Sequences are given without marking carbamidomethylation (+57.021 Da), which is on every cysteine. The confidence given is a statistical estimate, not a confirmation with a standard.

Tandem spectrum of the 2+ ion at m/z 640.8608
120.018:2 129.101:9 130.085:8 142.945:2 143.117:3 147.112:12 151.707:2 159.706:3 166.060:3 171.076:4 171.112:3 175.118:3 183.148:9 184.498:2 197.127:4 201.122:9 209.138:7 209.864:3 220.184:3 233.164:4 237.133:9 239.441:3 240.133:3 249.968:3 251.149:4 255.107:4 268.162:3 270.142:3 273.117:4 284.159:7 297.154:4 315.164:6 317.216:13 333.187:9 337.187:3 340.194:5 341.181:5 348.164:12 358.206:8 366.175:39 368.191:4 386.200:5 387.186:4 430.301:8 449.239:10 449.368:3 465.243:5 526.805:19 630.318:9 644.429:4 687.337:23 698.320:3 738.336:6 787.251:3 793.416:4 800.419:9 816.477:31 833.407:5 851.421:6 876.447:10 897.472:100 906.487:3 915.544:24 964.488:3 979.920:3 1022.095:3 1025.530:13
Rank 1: DIHVGDTIIGIK
Certainty: 99%
Other possibilities: none
PTMs: none
Theoretical neutral mass: 1279.7136 Da
Mass error: -5.1 ppm
Intensity explained: 38%
Bonds covered: 8 of 11
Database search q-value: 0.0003
Source protein: argininosuccinate synthase (Fjoh_3435, A5FEC7)
Protein positions: 251-262
Taxon: Flavobacterium johnsoniae
Order not fixed by the main ion series: D1-I2, G5-D6, G10-I11
Peaks accounted for: 366.175 is b3, 816.477 is y8, 915.544 is y9, 526.805 is y10^2, 317.216 is y3, 147.112 is y1, 348.164 is b3-18, 201.122 is a2, 129.101 is y1-18, 430.301 is y4, 130.085 is y1-17, 851.421 is b8, 738.336 is b7, 833.407 is b8-18, 465.243 is b4, 644.429 is y6, 387.186 is int GDTI

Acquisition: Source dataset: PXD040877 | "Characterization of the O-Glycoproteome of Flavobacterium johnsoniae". Source organism: Flavobacterium johnsoniae UW101. Digest: trypsin. MS/MS acquired on Orbitrap Fusion Lumos.